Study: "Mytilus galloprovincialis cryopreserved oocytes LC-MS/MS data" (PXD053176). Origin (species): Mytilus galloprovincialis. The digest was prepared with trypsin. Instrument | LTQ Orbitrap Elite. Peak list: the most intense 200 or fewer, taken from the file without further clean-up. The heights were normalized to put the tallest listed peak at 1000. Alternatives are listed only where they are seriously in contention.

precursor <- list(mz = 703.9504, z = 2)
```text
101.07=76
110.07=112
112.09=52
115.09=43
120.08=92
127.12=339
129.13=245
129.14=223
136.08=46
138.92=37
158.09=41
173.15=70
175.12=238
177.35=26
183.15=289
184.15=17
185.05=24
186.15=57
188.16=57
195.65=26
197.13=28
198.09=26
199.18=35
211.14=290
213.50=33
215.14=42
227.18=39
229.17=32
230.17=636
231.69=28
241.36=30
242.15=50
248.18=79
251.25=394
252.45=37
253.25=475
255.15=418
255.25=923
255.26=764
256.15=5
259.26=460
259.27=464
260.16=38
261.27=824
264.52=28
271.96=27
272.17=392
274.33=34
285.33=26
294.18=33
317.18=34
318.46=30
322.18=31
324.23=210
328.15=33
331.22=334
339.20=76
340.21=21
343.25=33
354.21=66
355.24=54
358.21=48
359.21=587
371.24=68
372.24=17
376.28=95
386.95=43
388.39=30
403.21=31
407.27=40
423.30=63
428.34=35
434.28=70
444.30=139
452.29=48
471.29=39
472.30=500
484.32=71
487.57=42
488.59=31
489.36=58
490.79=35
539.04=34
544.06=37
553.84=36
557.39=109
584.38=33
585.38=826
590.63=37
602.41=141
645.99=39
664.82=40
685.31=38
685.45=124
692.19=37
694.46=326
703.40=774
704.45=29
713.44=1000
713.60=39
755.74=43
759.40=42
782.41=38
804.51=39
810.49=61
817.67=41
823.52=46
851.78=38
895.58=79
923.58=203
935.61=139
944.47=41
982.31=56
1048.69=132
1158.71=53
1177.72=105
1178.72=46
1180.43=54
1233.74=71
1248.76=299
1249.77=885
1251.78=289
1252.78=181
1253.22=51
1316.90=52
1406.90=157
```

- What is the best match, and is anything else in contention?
  [TMT6plex]-ELLQPILVPR
Conf.: 99%

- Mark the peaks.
  713.44 is b4 | 585.38 is b3 | 230.17 is intact tag | 359.21 is b1 | 472.30 is b2 | 255.15 is y2-NH3 | 272.17 is y2 | 127.12 is reporter ion | 331.22 is a1 | 694.46 is y6 | 129.13 is reporter ion | 175.12 is y1 | 129.14 is reporter ion | 324.23 is int PIL | 923.58 is b6 | 1406.90 is precursor | 935.61 is y8 | 444.30 is a2 | 1048.69 is y9 | 685.45 is a4 | 557.39 is a3 | 895.58 is a6 | 101.07 is imm. Q | 339.20 is int LQP | 484.32 is y4 | 371.24 is y3 | 354.21 is y3-NH3 | 423.30 is int PILV | 810.49 is b5 | 355.24 is int LLQ | 112.09 is imm. R-NH3 | 452.29 is int LLQP | 158.09 is y1-NH3 | 340.21 is int LQP iso1 | 372.24 is y3 iso1 | 256.15 is y2-NH3 iso1

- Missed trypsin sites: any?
  None present.

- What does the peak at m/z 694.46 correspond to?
  You are looking at y6 at m/z 694.46, which corresponds to the last 6 residues (PILVPR), charge 1+.

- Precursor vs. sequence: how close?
  The mass error is +0.2 ppm, as the calculated m/z is 703.9503.